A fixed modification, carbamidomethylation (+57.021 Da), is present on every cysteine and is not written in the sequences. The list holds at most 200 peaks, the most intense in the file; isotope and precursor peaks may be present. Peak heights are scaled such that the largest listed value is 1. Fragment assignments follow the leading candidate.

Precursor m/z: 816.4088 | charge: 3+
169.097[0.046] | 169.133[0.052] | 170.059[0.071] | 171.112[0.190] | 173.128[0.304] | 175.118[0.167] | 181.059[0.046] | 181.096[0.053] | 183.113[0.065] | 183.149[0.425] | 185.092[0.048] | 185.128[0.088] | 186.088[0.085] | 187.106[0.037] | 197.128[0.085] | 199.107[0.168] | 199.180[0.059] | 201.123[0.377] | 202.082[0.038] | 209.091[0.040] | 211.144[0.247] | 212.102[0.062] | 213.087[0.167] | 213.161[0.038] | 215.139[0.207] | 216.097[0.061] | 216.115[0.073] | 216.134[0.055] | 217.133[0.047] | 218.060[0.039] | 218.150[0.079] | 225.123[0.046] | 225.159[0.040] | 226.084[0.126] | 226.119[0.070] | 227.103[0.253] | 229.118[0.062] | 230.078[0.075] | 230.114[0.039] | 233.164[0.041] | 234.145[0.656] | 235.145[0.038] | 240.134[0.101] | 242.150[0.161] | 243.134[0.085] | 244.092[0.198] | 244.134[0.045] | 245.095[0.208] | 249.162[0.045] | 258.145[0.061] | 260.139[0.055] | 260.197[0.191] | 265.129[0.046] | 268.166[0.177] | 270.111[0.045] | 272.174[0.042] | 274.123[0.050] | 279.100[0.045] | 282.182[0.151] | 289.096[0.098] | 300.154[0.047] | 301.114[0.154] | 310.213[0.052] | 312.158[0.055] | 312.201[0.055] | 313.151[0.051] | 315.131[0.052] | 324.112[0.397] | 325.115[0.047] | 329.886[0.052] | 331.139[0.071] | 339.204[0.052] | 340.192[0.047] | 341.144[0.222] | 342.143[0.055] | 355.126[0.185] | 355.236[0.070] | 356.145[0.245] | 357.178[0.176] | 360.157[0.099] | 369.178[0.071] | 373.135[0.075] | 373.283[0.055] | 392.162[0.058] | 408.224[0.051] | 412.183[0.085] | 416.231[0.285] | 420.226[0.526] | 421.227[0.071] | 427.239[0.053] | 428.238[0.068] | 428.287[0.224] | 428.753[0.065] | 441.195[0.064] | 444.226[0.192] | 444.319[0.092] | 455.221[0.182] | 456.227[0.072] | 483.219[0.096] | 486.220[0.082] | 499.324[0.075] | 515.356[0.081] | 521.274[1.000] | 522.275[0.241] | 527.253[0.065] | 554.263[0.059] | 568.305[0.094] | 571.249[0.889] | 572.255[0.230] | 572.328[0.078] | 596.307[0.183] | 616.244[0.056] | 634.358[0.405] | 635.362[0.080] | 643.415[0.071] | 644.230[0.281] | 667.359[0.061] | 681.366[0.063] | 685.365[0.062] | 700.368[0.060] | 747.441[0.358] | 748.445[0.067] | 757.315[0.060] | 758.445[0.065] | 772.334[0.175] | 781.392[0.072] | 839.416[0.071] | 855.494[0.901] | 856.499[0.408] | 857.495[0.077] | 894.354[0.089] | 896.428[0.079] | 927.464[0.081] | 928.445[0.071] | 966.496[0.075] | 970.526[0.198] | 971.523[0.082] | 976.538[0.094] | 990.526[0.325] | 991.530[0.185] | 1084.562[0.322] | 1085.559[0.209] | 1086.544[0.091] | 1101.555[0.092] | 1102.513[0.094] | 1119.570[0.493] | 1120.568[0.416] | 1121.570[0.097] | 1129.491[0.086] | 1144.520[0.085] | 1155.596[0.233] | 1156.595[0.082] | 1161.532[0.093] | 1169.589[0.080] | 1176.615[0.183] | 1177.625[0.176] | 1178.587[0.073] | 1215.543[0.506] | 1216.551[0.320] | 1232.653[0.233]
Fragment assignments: a2 (173.128); b2-H2O (183.113); b2 (201.123); y2-H2O (216.134); y2 (234.145); b3-H2O (240.134); int. GAI (242.150); b3 (258.145); int. CGA (289.096); int. SGW (331.139); int. ENE-H2O (355.126); int. PEE (356.145); int. IEN (357.178); int. ENE (373.135); a4 (416.231); y3 (420.226); y3 13C (421.227); b4 (444.226); int. IENE (486.220); y4 (521.274); y4 13C (522.275); y5 (634.358); y5 13C (635.362); y6 (747.441); y6 13C (748.445); b7-NH3 (781.392); b8 (927.464); y8 (990.526); y8 13C (991.530); y9-H2O (1101.555); y9 (1119.570); y9 13C (1120.568); y9 13C2 (1121.570); b10 (1144.520); b11 (1215.543); b11 13C (1216.551); y10 (1232.653)
Potential peptides:
* LSGWKPEECGAIENELITWSK - 99%
Modified residues: only the fixed ones
Formula: C109H167N27O35S
Monoisotopic mass: 2446.1839 Da
Precursor error: +8.5 ppm
Share of listed intensity explained: 38%
Cleavages seen: 13 of 20
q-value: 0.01
From protein: CBM20 domain-containing protein (GLYMA_10G298000, A0A0R0I7Q2)
Order taken from the database: L1-S2, K5-E8, C9-G10, N14-E15, S20-K21

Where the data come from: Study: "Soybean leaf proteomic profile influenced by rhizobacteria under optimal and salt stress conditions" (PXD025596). The sample was sourced from Glycine max. Soybean seeds were inoculated with the rhizobacteria Rhizobium sp. SL42, Hydrogenophaga sp. SL48, or both, with or without Bradyrhizobium japonicum, and grown under optimal or 150 mM NaCl conditions. Leaf proteomes were compared between inoculated and control plants to study growth promotion and salt stress responses. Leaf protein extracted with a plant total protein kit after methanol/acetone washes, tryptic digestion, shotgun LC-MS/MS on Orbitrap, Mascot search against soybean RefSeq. Sample conditions: material: leaf; setting: growth chamber, vermiculite; time: 28 days after planting. The proteins underwent trypsin digestion. Acquisition was done on Q Exactive HF.